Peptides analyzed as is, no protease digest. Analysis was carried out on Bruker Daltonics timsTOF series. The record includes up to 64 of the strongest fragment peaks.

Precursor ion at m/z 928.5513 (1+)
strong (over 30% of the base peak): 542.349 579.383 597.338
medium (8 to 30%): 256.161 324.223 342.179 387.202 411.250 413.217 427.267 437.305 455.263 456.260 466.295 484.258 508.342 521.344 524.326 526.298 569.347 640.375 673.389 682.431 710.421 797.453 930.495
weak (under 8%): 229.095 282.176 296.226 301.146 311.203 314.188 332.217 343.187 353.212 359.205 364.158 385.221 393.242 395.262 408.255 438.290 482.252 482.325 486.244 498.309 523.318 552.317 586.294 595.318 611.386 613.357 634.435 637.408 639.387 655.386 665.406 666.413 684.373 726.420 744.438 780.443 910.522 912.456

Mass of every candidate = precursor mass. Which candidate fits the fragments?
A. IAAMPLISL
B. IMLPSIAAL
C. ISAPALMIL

IAAMPLISL, option A.

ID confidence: 90%
Lower-ranked matches: LAAPMILSL 10%
Ions assigned for the first candidate:
542.349,y5+
597.338,b6+
455.263,internal MPLI
673.389,y6+
484.258,b5+
569.347,a6+
324.223,internal PLI
710.421,b7+
411.250,internal PLIS
682.431,a7+
256.161,b3+
413.217,internal AMPL
387.202,b4+
797.453,b8+
342.179,internal MPL
456.260,a5+
910.522,prec-H2O+
726.420,y7-H2O+
655.386,y6-H2O+
744.438,y7+
332.217,y3+
359.205,a4+
229.095,internal MP
343.187,internal MPL 13C